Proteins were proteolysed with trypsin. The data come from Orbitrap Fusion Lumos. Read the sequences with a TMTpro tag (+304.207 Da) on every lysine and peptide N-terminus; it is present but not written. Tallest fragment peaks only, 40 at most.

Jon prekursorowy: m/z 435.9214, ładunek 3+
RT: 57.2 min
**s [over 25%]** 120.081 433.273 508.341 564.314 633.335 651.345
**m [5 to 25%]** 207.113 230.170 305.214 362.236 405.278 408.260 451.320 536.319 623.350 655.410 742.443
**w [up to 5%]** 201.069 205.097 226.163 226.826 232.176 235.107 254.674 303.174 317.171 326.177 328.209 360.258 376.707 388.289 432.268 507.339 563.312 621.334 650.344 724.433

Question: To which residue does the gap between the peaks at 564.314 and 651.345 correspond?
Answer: The spacing comes out at 87.031. That corresponds to serine (S), residue mass 87.032.

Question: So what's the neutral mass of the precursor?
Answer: Computed: 1304.742 Da. Method: (m/z − 1.00728) × 3.

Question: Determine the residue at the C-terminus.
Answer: Lysine (K)

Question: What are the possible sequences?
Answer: GAMSFGK
Confidence: 99%

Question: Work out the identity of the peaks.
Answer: F immonium 120.081; FG internal 205.097; SF-CO internal 207.113; y1++ 226.163; SF internal 235.107; y2++ 254.674; intact tag 305.214; y3++ 328.209; b1 362.236; a2 405.278; b2 433.273; y1 451.320; y2 508.341; a3 536.319; b3 564.314; a4 623.350; b4-H2O 633.335; b4 651.345; y3 655.410; y4-H2O 724.433; y4 742.443

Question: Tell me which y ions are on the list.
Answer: y1, y2, y3 and y4.